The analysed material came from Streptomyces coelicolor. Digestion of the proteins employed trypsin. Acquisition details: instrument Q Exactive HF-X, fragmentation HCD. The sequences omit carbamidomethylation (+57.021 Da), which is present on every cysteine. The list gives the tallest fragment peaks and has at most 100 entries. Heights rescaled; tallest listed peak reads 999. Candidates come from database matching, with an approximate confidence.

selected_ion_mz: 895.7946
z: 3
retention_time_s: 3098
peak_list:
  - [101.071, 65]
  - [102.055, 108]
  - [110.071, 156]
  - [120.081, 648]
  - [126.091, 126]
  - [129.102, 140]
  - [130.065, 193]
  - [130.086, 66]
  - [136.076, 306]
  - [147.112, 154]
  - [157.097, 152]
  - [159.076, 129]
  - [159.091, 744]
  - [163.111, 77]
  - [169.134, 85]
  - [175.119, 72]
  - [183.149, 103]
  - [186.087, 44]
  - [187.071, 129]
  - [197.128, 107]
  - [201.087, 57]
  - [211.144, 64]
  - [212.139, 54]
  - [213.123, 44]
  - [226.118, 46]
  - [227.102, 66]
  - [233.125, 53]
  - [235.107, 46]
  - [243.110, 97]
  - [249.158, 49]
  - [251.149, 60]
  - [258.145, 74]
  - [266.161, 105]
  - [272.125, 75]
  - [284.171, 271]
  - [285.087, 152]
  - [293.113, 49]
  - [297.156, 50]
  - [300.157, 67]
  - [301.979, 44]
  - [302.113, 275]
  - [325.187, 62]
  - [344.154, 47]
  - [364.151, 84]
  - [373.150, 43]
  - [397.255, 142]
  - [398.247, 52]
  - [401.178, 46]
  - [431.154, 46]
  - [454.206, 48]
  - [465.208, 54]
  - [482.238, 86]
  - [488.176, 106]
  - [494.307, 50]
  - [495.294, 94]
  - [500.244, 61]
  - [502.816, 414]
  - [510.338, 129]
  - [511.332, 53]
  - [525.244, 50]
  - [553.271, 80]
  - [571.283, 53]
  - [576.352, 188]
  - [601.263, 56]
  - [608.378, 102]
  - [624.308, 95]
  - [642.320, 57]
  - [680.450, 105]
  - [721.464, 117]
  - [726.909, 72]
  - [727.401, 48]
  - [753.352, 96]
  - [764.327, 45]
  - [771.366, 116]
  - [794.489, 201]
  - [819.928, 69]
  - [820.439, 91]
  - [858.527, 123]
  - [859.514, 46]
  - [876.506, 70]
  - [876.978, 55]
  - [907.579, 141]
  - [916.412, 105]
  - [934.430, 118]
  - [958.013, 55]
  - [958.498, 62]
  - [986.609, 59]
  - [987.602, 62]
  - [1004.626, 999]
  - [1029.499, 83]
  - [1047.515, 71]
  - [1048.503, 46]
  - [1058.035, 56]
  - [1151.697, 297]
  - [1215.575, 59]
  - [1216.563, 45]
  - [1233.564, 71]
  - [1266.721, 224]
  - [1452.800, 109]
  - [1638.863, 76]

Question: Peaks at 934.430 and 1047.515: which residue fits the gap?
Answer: The interval measures 113.085 and matches leucine or isoleucine (L/I), residue mass 113.084.

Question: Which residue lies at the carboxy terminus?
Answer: Lysine, K.

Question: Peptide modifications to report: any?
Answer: Yes, the peptide has acetylation on K20.

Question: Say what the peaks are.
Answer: 147.112 y1+, 284.171 y2+, 397.255 y3+, 510.338 y4+, 680.450 y5+, 794.489 y6+, 907.579 y7+, 1004.626 y8+, 502.816 y8++, 1151.697 y9+, 576.352 y9++, 1266.721 y10+, 1452.800 y11+, 726.909 y11++, 1638.863 y13+, 819.928 y13++, 958.013 y15++, 1058.035 y17++, 157.097 b2+, 258.145 b3+, 500.244 b6+, 571.283 b7+, 642.320 b8+, 771.366 b9+, 934.430 b10+, 1047.515 b11+, 1233.564 b13+, 130.086 y1-NH3+, 266.161 y2-H2O+, 987.602 y8-NH3+, 494.307 y8-NH3++, 297.156 b4-H2O+, 482.238 b6-H2O+, 553.271 b7-H2O+, 624.308 b8-H2O+, 753.352 b9-H2O+, 916.412 b10-H2O+, 1029.499 b11-H2O+, 1215.575 b13-H2O+, 1216.563 b13-NH3+, 129.102 a2+, 159.076 int. GT, 183.149 int. PL-CO, 186.087 int. GQ, 187.071 int. GE, 201.087 int. AE, 211.144 int. PL, 243.110 int. GGQ, 251.149 int. LH, 272.125 int. AAE, 293.113 int. EY, 300.157 int. LGE, 302.113 int. WD, 325.187 int. PLN, 344.154 int. TGGQ, 364.151 int. AEY, 373.150 int. GEW, 431.154 int. EWD, 488.176 int. GEWD, 495.294 int. PLNK[Acetyl], 608.378 int. PLNK[Acetyl]L, 721.464 int. PLNK[Acetyl]LL, 101.071 imm. Q, 102.055 imm. E, 110.071 imm. H, 120.081 imm. F, 126.091 imm. K(ac)-NH3, 136.076 imm. Y, 159.091 imm. W

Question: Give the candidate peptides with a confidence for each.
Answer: VGTGGQAAEYLGEWDFPLNK[Acetyl]LLHK (very high)

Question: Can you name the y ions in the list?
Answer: y1, y2, y3, y4, y5, y6, y7, y8, y9, y10, y11, y13, y15 and y17.

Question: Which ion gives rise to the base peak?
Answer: That's y8+ at m/z 1004.626, in other words the last 8 residues (PLNKLLHK), charge 1+.

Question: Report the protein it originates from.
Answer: Peptidoglycan bridge formation glycyltransferase FemX (SCO3904, Q9X8U0), residues 341 to 364.